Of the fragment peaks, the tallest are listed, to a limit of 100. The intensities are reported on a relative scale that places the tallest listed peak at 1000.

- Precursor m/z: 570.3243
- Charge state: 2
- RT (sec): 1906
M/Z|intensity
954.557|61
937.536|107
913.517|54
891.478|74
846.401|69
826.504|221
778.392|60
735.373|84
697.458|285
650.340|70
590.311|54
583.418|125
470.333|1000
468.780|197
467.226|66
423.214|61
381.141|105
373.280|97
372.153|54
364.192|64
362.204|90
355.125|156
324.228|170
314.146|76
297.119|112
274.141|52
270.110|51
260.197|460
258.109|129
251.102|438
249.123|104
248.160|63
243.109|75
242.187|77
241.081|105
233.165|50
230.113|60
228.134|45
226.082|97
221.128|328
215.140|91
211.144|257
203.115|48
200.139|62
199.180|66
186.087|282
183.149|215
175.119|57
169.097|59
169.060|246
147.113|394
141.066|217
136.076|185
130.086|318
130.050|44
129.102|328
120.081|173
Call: ANQENLPILK
Certainty: 99%
PTMs: none
Formula: C50H86N14O16
Calculated monoisotopic mass: 1138.6346 Da
Intensity explained: 63%
Bonds covered: 8 of 9
Species: Mus musculus
Neutral mass: 1138.634 Da
Fragment annotation: y1 = 147.113 | y2 = 260.197 | y3 = 373.280 | y4 = 470.333 | y5 = 583.418 | y6 = 697.458 | y7 = 826.504 | y8 = 954.557 | b2 = 186.087 | b3 = 314.146 | y1-18 = 129.102 | y1-17 = 130.086 | y2-18 = 242.187 | y8-17 = 937.536 | y8-18(2+) = 468.780 | b2-17 = 169.060 | b3-17 = 297.119 | int. LP-28 = 183.149 | int. NL-28 = 200.139 | int. LP = 211.144 | int. NL = 228.134 | int. QE-28 = 230.113 | int. NQ = 243.109 | int. QE = 258.109 | int. LPI = 324.228 | int. NQE = 372.153

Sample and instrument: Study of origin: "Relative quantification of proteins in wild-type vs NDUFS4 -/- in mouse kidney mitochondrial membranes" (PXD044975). organism=Mus musculus. Experimental condition: material: kidney mitochondrial membranes; genotype: wild type; health: healthy; time: age 4-5 weeks. Digestion was done with trypsin. Which instrument and fragmentation? Q Exactive HF and HCD.